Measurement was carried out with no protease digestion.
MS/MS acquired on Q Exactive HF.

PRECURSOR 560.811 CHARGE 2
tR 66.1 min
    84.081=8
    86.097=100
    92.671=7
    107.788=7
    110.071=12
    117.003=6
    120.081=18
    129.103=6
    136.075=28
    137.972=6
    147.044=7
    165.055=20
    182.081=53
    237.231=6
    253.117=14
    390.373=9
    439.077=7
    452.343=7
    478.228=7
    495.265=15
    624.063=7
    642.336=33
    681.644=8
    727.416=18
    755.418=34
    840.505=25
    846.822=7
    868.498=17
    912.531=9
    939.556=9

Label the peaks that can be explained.
- 86.097: L/I immonium
- 120.081: F immonium
- 136.075: Y immonium
- 182.081: y1+
- 253.117: y2+
- 495.265: b4+
- 642.336: b5+
- 755.418: b6+
- 840.505: a7+
- 868.498: b7+
- 939.556: b8+

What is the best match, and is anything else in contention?
1. (pyro)-QRNLFILAY: 0.99

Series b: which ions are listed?
b4, b5, b6, b7 and b8.

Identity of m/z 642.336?
The annotation at m/z 642.336 is b5+, which stands for the first 5 residues (QRNLF), charge 1+.

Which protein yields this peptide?
Fatty acid CoA ligase Acsl3 (ACSL3, O95573), residues 405 to 413.